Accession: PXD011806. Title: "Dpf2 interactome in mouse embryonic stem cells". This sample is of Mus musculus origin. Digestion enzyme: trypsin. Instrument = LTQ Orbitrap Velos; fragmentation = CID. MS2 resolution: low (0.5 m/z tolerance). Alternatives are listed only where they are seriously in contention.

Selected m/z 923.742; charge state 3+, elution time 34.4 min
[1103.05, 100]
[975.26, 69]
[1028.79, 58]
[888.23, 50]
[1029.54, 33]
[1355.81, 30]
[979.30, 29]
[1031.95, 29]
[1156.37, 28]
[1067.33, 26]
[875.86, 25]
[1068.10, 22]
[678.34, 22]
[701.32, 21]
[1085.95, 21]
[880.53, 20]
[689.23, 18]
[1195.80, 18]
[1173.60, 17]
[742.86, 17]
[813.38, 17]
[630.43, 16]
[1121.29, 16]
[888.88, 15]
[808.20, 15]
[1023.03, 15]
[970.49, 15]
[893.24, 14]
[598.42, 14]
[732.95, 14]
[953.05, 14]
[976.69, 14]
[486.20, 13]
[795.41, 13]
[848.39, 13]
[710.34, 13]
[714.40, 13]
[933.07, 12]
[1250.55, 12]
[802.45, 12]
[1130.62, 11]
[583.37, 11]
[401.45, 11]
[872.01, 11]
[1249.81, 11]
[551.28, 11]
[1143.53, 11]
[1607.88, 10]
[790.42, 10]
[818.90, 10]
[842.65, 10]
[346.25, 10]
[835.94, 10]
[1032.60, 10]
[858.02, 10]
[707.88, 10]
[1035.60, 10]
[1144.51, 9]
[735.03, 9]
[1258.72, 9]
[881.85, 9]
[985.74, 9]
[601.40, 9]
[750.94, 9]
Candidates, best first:
1) DDDIAALVVDNGSGM[Dioxidation]C[Carbamidomethyl]KAGFAGDDAPR, probability 0.85
2) something unlisted, probability 0.15
Mods: dioxidation on M15 and carbamidomethylation on C16 | Molecular formula: C112H177N33O45S2 | Monoisotopic mass: 2768.2018 Da | Intensity explained: 29% | Cleavages seen: 12 of 26 | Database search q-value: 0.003 | Species: Mus musculus | Measured neutral mass: 2768.204 Da
Fragment assignments: {"b3": 346.25, "b6": 601.40, "y6": 630.43, "y7": 701.32, "b7 or y13^2": 714.40, "y14^2": 742.86, "b8-H2O": 795.41, "b8": 813.38, "y8": 848.39, "y17^2": 872.01, "b17-H2O^2 or y9-NH3": 888.23, "b18^2": 933.07, "y10": 976.69, "y19^2": 979.30, "y20^2": 1028.79, "y23^2 or b23^2": 1156.37, "b25^2": 1249.81}